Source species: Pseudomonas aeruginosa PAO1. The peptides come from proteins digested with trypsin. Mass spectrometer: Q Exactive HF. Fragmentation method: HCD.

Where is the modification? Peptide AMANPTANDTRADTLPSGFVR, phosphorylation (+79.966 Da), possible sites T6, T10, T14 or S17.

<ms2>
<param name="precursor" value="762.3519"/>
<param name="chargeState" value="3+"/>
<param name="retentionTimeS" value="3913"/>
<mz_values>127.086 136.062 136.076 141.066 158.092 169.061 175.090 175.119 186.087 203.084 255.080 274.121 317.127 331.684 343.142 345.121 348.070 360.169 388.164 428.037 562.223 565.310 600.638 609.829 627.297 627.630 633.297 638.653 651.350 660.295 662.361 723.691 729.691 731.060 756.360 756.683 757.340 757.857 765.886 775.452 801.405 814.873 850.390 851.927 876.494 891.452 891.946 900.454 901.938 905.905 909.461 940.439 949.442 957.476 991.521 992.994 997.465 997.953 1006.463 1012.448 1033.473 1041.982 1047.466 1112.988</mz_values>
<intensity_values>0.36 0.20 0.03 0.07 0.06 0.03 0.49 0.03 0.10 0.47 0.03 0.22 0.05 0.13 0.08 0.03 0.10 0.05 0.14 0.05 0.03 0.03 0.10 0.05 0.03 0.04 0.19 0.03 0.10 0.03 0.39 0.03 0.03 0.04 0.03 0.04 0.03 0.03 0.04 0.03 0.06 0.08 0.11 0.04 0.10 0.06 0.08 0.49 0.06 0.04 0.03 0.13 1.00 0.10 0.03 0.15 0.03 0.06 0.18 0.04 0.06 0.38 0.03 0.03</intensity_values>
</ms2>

Ion(s) y13++ at 757.857, y14++ at 814.873 and y15++ at 850.390: match for T10, no match for T6. The observation of y11++ at 609.829, y8 at 876.494 and y9 at 991.521 is consistent with T10 and inconsistent with T14. Supporting ion data: y6++ at 331.684, y6 at 662.361 and y8 at 876.494. Fit: T10, not S17. The location is T10: AMANPTANDT(ph)RADTLPSGFVR.

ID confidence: 0.99
Marked peaks: 158.09 y1-NH3, 175.09 a2, 175.12 y1, 186.09 internal AN, 203.08 b2, 274.12 b3, 317.13 internal MAN, 331.68 y6++, 360.17 a4, 388.16 b4, 565.31 y5, 609.83 y11++, 651.35 y12-H3PO4++, 662.36 y6, 729.69 p-H3PO4+++, 757.86 y13++, 765.89 y14-H3PO4++, 775.45 y7, 801.41 y15-H3PO4++, 814.87 y14++, 850.39 y15++, 851.93 y16-H3PO4++, 876.49 y8, 900.45 y17-H3PO4++, 940.44 y17-H2O++, 949.44 y17++, 957.48 y18-H3PO4++, 991.52 y9, 992.99 y19-H3PO4++, 997.47 y18-H2O++, 997.95 y18-NH3++, 1006.46 y18++, 1033.47 y19-NH3++, 1041.98 y19++